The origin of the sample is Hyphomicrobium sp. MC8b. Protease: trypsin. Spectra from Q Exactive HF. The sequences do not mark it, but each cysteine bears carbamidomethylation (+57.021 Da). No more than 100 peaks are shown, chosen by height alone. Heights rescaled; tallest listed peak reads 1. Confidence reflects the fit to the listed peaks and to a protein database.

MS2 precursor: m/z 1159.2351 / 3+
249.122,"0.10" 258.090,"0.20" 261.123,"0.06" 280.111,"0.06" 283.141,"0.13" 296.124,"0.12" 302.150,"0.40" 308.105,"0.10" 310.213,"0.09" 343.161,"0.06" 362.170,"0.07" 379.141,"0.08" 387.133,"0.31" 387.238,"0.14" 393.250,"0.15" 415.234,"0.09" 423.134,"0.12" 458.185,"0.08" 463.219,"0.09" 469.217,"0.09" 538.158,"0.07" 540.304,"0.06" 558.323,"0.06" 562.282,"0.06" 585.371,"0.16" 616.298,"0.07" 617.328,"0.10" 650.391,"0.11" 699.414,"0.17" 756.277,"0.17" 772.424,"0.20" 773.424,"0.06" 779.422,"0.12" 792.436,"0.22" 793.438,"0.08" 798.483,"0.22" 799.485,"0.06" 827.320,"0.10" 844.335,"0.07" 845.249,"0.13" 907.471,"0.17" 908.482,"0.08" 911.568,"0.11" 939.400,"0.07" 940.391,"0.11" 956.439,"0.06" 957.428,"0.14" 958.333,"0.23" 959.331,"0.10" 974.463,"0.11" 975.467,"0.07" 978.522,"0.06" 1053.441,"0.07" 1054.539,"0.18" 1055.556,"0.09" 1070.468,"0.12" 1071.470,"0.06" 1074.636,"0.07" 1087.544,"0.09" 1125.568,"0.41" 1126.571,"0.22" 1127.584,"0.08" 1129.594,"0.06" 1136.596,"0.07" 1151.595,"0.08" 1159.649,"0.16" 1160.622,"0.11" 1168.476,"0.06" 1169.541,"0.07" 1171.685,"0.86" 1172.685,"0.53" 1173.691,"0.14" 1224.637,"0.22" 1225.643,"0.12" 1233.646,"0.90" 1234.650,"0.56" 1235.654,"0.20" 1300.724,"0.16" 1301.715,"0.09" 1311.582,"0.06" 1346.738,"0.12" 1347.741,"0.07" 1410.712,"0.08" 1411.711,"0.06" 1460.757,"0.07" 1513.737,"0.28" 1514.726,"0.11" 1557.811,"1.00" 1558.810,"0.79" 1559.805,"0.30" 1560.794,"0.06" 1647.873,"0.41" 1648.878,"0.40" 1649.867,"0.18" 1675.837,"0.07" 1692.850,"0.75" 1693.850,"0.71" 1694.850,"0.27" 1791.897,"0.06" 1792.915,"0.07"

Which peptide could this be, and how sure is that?
1) FCDCFDIPIVTFVDVPGFLPGTAQEYGGLIK | 0.99

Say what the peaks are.
650.391 [y6]; 779.422 [y7]; 907.471 [y8]; 978.522 [y9]; 1136.596 [y11]; 1233.646 [y12]; 617.328 [y12^2+]; 1346.738 [y13]; 1647.873 [y16]; 1054.539 [y20^2+]; 308.105 [b2]; 423.134 [b3]; 845.249 [b6]; 958.333 [b7]; 1168.476 [b9]; 280.111 [a2]; 302.150 [PGF internal]; 310.213 [PIV internal]; 362.170 [FVD internal]; 415.234 [PGFL internal]; 463.219 [TFVD internal]; 538.158 [DCFD internal]; 558.323 [PIVTF internal]; 908.482 [y8 isotope]; 959.331 [b7 isotope]; 1234.650 [y12 isotope]; 1235.654 [y12 2nd isotope]; 1347.741 [y13 isotope]; 1648.878 [y16 isotope]